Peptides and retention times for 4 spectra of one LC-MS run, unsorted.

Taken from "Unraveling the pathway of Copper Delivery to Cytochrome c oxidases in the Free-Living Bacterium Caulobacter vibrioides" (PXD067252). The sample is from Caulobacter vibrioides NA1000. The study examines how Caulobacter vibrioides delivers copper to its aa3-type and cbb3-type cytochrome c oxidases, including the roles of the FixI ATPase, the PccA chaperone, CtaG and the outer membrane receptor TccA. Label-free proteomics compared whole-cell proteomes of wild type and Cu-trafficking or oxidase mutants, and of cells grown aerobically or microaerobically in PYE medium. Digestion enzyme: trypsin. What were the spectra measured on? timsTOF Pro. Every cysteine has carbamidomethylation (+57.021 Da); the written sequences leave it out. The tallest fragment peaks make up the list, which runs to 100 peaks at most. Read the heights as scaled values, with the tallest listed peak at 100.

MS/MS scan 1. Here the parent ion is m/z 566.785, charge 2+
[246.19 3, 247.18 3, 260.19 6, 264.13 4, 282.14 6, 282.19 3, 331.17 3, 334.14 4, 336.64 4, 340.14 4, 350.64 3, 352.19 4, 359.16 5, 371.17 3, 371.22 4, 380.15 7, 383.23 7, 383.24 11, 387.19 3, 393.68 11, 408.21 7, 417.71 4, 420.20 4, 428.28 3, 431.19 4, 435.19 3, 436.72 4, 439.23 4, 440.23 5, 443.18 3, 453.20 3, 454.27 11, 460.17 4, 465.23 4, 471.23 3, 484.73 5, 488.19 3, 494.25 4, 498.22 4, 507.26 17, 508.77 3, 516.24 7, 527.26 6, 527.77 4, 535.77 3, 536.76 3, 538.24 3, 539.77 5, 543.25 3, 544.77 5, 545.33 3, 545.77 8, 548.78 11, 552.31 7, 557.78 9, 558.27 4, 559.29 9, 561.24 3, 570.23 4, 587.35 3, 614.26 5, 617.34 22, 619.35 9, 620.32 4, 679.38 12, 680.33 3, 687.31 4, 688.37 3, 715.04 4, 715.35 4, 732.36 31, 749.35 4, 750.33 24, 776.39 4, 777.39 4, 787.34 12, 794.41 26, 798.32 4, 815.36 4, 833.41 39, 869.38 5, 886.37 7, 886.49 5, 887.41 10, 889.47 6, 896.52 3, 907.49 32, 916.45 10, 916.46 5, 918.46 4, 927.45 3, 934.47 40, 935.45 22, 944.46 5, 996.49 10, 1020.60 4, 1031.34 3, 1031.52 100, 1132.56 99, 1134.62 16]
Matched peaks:
ion	m/z
y9	1031.52
precursor	1132.56
y8	934.47
y7	833.41
y6	732.36
b7	750.33
y5	617.34
y9-H2O++	507.26
y4	454.27
y3	383.24
y8-H2O	916.45
precursor-H2O++	557.78
y7-H2O++	408.21
b3-H2O	282.14
b8-H2O	869.38
b9-H2O++	484.73
b5-H2O	498.22
precursor-NH3++	558.27
y6-NH3	715.35
YAHV internal	471.23
b8-H2O++	435.19
Interpretation: TPTTDYAHVK
Chance of being right: 99%
RT (min): 40.5

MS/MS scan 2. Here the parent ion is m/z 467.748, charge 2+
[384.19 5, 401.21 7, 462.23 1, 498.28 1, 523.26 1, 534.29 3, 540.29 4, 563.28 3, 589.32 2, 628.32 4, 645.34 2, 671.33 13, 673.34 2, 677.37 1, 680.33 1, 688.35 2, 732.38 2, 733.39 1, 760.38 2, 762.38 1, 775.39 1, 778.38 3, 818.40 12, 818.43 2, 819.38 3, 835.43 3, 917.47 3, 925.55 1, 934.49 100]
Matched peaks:
ion	m/z
precursor	934.49
y5-NH3	671.33
y6-NH3	818.40
y3	401.21
y3-NH3	384.19
y4-NH3	540.29
b4	534.29
y6	835.43
b6	760.38
y5	688.35
Interpretation: VFMRPER
Chance of being right: 99%
RT (min): 29.3

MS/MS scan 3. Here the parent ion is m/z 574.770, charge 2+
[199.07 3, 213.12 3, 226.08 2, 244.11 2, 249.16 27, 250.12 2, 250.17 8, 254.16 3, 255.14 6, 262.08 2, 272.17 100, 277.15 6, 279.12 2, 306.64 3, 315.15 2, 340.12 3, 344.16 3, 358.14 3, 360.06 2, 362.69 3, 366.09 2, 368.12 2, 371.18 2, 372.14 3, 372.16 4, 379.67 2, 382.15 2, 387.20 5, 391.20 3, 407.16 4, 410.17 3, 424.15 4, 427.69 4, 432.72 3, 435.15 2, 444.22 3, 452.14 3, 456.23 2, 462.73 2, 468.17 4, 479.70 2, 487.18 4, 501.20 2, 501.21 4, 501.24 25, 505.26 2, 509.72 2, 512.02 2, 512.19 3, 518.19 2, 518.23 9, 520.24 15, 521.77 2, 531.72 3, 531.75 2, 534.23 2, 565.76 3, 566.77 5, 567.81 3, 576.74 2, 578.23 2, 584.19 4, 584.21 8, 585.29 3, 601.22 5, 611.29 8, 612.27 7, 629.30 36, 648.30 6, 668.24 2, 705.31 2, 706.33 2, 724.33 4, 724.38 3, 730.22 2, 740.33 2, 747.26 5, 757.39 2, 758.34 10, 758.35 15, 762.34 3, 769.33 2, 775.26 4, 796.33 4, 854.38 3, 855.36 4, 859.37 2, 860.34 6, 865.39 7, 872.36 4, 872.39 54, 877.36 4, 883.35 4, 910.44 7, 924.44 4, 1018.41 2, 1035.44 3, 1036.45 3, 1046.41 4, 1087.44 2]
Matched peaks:
ion	m/z
y2	272.17
y8	872.39
y6	629.30
a2	249.16
y5	501.24
y7	758.35
b4	520.24
y9++	518.23
y6-H2O	611.29
y6-NH3	612.27
y2-NH3	255.14
b5	648.30
b8-NH3	860.34
b2	277.15
y3	387.20
YNE internal	407.16
y8-NH3	855.36
b8	877.36
y8-H2O++	427.69
y6-NH3++	306.64
y9 13C	1036.45
y4	444.22
b3	391.20
b7	762.34
y9	1035.44
precursor-H2O++	565.76
QGGD internal	358.14
y8-H2O	854.38
y9-NH3++	509.72
b8-H2O	859.37
y9-NH3	1018.41
b6	705.31
y7++	379.67
y6++	315.15
y7-H2O	740.33
Interpretation: LYNEQGGDPR
Chance of being right: 99%
RT (min): 15.5

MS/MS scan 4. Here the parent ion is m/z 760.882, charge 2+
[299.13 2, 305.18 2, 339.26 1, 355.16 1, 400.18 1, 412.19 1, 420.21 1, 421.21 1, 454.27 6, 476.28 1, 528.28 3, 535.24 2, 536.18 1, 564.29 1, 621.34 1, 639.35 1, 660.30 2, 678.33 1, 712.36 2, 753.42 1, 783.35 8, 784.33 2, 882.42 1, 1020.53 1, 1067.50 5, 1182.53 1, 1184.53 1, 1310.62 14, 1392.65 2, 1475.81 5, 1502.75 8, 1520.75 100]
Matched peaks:
ion	m/z
precursor	1520.75
y12	1310.62
y7	783.35
b4	454.27
y10	1067.50
y5	535.24
y3	305.18
y13++	712.36
y11	1182.53
b6	639.35
y8	882.42
y4	420.21
DGQV internal	400.18
b6-H2O	621.34
Interpretation: PLKDGQVTFDDGTK
Chance of being right: 99%
RT (min): 25.1